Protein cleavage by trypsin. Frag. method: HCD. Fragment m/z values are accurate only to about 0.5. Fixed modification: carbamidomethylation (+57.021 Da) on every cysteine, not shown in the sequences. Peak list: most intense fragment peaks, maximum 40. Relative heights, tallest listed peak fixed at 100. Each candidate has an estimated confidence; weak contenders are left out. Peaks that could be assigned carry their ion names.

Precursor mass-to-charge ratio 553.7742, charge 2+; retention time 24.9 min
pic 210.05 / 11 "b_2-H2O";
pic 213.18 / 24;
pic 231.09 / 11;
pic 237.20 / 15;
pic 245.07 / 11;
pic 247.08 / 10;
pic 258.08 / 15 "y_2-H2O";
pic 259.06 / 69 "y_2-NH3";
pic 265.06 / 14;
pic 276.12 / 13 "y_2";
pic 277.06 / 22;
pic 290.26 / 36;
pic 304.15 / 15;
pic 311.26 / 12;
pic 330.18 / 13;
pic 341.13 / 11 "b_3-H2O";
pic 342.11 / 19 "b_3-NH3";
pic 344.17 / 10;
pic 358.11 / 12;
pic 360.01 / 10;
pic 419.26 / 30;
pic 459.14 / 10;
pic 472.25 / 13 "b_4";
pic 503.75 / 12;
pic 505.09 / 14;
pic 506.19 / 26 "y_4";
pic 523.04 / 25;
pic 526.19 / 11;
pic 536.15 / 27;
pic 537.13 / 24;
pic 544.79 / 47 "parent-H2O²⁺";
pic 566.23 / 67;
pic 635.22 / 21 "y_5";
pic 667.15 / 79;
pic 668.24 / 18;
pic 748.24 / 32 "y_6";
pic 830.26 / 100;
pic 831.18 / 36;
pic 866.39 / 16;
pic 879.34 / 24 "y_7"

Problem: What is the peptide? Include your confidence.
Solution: QVMLETEEK
Match probability: 99%

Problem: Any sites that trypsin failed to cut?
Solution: None present.